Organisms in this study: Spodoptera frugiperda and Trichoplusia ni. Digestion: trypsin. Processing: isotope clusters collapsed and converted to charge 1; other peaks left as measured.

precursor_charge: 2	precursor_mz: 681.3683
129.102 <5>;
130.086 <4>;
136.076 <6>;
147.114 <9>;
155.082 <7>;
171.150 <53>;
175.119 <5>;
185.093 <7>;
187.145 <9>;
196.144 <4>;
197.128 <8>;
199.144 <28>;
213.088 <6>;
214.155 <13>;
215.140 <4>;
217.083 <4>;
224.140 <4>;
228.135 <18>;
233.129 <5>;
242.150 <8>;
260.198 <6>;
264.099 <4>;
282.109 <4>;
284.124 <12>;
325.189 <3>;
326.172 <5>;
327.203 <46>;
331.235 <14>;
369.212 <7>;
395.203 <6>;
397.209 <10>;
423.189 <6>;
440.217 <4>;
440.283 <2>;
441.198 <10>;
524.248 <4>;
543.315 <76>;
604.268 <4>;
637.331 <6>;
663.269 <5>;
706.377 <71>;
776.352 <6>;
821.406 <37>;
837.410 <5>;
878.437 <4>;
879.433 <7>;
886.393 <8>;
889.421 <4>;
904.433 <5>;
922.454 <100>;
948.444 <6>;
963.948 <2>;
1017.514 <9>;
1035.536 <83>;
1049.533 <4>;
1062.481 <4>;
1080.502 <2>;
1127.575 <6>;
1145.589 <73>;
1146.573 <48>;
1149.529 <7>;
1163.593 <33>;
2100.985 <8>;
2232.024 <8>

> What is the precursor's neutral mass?
The m/z less the proton mass (1.00728), all multiplied by 2, is 1360.722 Da.

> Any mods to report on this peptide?
No, nothing to report.

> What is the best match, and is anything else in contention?
VVQLTDYPDALK
Confidence: secure, 99%

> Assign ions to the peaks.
{"y1-18": 129.102, "y1-17": 130.086, "imm(Y)": 136.076, "y1": 147.114, "a2": 171.150, "internal PD-28": 185.093, "internal LT-28": 187.145, "internal LT-18": 197.128, "b2": 199.144, "internal PD": 213.088, "internal QL-28": 214.155, "internal LT": 215.140, "internal TD": 217.083, "internal VQ": 228.135, "internal QL": 242.150, "y2": 260.198, "internal PDA": 284.124, "b3": 327.203, "y3": 331.235, "internal PDAL": 397.209, "b4": 440.283, "y5": 543.315, "y6": 706.377, "y7": 821.406, "y8": 922.454, "y9": 1035.536, "y10-18": 1145.589, "y10-17": 1146.573, "y10": 1163.593}